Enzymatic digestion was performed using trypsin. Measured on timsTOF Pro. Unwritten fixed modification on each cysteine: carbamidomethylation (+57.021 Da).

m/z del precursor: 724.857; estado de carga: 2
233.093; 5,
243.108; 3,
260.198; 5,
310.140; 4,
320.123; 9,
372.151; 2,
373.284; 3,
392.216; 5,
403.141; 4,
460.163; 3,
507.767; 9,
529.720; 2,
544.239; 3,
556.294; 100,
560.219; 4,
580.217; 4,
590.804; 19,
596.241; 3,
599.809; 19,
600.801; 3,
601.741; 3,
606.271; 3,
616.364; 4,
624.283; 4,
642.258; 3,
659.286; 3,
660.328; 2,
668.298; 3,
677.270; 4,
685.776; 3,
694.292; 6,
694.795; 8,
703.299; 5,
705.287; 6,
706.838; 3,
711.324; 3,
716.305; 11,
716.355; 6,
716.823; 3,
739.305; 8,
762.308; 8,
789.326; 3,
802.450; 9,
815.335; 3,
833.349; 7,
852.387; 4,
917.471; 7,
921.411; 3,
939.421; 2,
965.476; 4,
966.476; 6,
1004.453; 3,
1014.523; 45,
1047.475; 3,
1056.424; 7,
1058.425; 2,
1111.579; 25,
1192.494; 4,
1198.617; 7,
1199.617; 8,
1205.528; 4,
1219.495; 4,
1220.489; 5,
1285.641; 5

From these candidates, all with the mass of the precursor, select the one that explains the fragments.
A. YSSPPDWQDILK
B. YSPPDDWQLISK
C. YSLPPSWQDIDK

Candidate A, YSSPPDWQDILK. Matched b and y fragment ions: 13 for A, 3 for B and 3 for C.

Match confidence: high, 99%
Fragment ions: {"556.294": "y9^2+", "1014.523": "y8", "1111.579": "y9", "590.804": "y10-H2O^2+", "599.809": "y10^2+", "802.450": "y6", "507.767": "y8^2+", "320.123": "b3-H2O", "739.305": "int. PPDWQD", "1199.617": "y10 13C", "917.471": "y7", "833.349": "b7", "1198.617": "y10", "716.355": "prec-NH3^2+", "260.198": "y2", "1285.641": "y11", "233.093": "b2-H2O", "616.364": "y5", "310.140": "a3", "624.283": "int. PPDWQ", "642.258": "int. PDWQD", "815.335": "b7-H2O", "373.284": "y3", "1058.425": "b9-H2O"}